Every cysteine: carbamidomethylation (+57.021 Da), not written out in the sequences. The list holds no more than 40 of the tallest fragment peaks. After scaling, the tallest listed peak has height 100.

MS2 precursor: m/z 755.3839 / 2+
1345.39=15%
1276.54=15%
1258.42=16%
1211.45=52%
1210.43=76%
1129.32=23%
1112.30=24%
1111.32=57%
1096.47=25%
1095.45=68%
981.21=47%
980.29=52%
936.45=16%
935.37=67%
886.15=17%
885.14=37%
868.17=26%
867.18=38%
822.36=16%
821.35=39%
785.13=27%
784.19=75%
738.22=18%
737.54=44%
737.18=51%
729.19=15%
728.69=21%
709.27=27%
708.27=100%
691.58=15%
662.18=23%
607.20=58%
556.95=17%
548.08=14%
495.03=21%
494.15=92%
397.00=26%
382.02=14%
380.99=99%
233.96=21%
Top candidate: EGIDCNLTLLFSK
Confidence: 99%
Formula: C66H108N16O22S
Calculated monoisotopic mass: 1508.7545 Da
Backbone bonds with an ion: 10 of 12
Measured neutral mass: 1508.753 Da
Assignments: 708.27 [y6+], 380.99 [y3+], 494.15 [y4+], 1210.43 [y10+], 784.19 [b7-H2O+], 1095.45 [y9+], 935.37 [y8+], 607.20 [y5+], 1111.32 [b10-H2O+], 1211.45 [y10+ isotope], 821.35 [y7+], 885.14 [b8-H2O+], 709.27 [y6+ isotope], 397.00 [b4-H2O+], 1096.47 [y9+ isotope], 1112.30 [b10-H2O+ isotope], 1129.32 [b10+], 662.18 [y11++], 495.03 [y4+ isotope], 233.96 [y2+], 556.95 [b5-H2O+], 1258.42 [b11-H2O+], 822.36 [y7+ isotope], 936.45 [y8+ isotope], 1345.39 [b12-H2O+], 1276.54 [b11+], 382.02 [y3+ isotope], 548.08 [y9++]

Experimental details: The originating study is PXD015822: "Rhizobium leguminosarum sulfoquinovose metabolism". Organism: Rhizobium cf. leguminosarum. Recorded for this sample: material: whole cell lysate; treatment: sulfoquinovose. The enzyme used for digestion was trypsin. For these measurements the instrument was LTQ Orbitrap Elite and fragmentation was done by CID. Expect fragment mass errors of up to 0.5 m/z.